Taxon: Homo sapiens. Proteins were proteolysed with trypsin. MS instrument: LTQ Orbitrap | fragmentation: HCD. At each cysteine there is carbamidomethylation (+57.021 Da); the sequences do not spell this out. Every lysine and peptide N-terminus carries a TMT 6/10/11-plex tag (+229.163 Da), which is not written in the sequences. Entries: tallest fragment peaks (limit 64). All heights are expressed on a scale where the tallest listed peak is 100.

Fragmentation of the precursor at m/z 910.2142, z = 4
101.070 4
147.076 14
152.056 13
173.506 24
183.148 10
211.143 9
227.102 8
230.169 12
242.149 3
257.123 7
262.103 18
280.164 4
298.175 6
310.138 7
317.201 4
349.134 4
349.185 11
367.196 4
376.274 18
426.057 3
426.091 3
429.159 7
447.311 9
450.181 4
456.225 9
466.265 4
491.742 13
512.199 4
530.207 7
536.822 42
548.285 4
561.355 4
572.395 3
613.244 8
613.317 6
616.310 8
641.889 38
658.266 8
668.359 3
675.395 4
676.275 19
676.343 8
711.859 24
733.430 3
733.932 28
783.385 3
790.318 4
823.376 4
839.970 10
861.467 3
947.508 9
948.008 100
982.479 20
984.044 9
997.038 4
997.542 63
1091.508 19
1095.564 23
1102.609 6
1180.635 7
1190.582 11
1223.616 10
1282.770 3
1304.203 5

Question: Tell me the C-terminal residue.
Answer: It is glutamine (Q).

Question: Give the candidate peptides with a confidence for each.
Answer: SPSDVKPLPSPDTDVPLSSVEIENPETSDQ - 99%

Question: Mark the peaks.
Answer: 101.07 immonium Q, 147.08 y1, 183.15 int(PL-CO), 211.14 int(PL), 227.10 int(PE), 230.17 cleaved tag, 262.10 y2, 280.16 int(LPS-H2O), 298.18 int(LPS), 317.20 b1, 349.13 y3, 429.16 int(PDTD), 450.18 y4, 530.21 int(PETSD), 536.82 b6^2, 613.24 int(PSPDTD), 613.32 int(PLSSVE), 616.31 b4, 641.89 b8^2, 658.27 y6-H2O, 676.28 y6, 733.93 b10^2, 790.32 y7, 839.97 b12^2, 948.01 b14^2, 997.54 b15^2, 1102.61 b17^2, 1180.64 b19-H2O^2, 1282.77 b8

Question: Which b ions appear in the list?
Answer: b1, b4, b6, b8, b10, b12, b14, b15 and b17.

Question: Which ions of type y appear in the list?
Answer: y1, y2, y3, y4, y6 and y7.